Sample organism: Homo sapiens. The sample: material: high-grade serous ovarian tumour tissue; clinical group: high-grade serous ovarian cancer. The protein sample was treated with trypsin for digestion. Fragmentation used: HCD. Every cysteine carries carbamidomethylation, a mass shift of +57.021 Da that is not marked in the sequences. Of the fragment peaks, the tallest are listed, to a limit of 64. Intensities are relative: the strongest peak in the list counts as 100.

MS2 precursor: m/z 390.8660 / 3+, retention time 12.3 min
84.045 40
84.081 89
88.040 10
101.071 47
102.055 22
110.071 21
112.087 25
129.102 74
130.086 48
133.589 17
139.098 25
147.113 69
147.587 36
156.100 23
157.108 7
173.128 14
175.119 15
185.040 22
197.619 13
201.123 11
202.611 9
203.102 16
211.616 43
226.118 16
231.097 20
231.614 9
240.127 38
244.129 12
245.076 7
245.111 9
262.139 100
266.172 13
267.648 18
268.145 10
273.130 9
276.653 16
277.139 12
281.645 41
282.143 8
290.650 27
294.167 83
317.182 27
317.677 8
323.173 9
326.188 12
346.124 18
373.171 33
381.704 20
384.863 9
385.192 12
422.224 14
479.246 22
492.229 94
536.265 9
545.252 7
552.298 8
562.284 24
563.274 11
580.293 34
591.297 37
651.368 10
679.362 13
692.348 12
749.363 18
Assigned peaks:
* 147.113 = y1
* 262.139 = y2
* 492.229 = y4
* 591.297 = y5
* 692.348 = y6
* 749.363 = y7
* 294.167 = b2
* 147.587 = b2^2
* 422.224 = b3
* 211.616 = b3^2
* 479.246 = b4
* 240.127 = b4^2
* 580.293 = b5
* 290.650 = b5^2
* 679.362 = b6
* 129.102 = y1-H2O
* 130.086 = y1-NH3
* 244.129 = y2-H2O
* 245.111 = y2-NH3
* 373.171 = y3-H2O
* 277.139 = b2-NH3
* 202.611 = b3-H2O^2
* 203.102 = b3-NH3^2
* 231.614 = b4-NH3^2
* 562.284 = b5-H2O
* 281.645 = b5-H2O^2
* 381.704 = b7-H2O^2
* 266.172 = a2
* 552.298 = a5
* 651.368 = a6
* 384.863 = precursor-H2O^3
* 385.192 = precursor-NH3^3
* 173.128 = int(TV-CO)
* 201.123 = int(TV)
* 231.097 = int(TE)
* 245.076 = int(ED)
* 346.124 = int(TED)
* 84.045 = imm(E-H2O)
* 84.081 = imm(K-NH3)
* 88.040 = imm(D)
* 101.071 = imm(Q)
* 102.055 = imm(E)
* 110.071 = imm(H)
* 112.087 = imm(R-NH3)
Suggested sequence: RHQGTVTEDK
Estimated confidence: 99%
Could also be: none close
Mods: none | Formula: C47H79N17O18 | Monoisotopic mass: 1169.5789 Da | Precursor error: -2.3 ppm | Matched intensity: 82% | Bonds covered: 7 of 9 | Protein match: SWI/SNF complex subunit SMARCC2 (SMARCC2, Q8TAQ2) | Organism: Homo sapiens | Neutral mass: 1169.576 Da | Order not shown by the fragments: R1-H2, T7-E8